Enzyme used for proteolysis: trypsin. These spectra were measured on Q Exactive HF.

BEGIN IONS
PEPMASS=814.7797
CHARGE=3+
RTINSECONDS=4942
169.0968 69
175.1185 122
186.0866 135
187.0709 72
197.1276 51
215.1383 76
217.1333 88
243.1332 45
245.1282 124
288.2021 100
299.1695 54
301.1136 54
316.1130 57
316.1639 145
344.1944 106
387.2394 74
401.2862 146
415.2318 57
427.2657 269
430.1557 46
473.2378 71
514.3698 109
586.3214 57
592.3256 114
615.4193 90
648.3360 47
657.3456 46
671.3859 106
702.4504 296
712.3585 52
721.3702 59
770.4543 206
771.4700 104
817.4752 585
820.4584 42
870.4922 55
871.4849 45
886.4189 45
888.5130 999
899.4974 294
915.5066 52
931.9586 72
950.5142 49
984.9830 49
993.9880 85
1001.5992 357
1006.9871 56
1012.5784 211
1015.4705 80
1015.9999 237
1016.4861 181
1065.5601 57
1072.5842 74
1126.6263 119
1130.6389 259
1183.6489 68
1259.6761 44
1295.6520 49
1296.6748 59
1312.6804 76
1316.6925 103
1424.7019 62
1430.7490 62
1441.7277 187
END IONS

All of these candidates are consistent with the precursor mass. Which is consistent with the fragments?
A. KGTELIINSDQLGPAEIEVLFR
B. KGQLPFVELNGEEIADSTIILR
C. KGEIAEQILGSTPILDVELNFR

B
Per candidate, the matched b and y ions number 2 for A, 24 for B and 2 for C.

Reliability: 99%
Identified fragments:
b2-NH3	169.0968
y1	175.1185
GQ internal	186.0866
GE internal	187.0709
TI-H2O internal	197.1276
TI internal	215.1383
PF-CO internal	217.1333
EL internal	243.1332
PF internal	245.1282
y2	288.2021
GQL internal	299.1695
NGE internal	301.1136
GEE internal	316.1130
PFV internal	344.1944
y3	401.2862
b4	427.2657
NGEE internal	430.1557
PFVE internal	473.2378
y4	514.3698
PFVEL internal	586.3214
b11²⁺	592.3256
y5	615.4193
b12-NH3²⁺	648.3360
b6	671.3859
y6	702.4504
b13-H2O²⁺	712.3585
b13²⁺	721.3702
b7	770.4543
y7	817.4752
y8-NH3	871.4849
y8	888.5130
b8	899.4974
y9	1001.5992
b9	1012.5784
b10	1126.6263
y10	1130.6389
b11	1183.6489
y11	1259.6761
b12-NH3	1295.6520
b12	1312.6804
y12	1316.6925
b13-NH3	1424.7019
y13	1430.7490
b13	1441.7277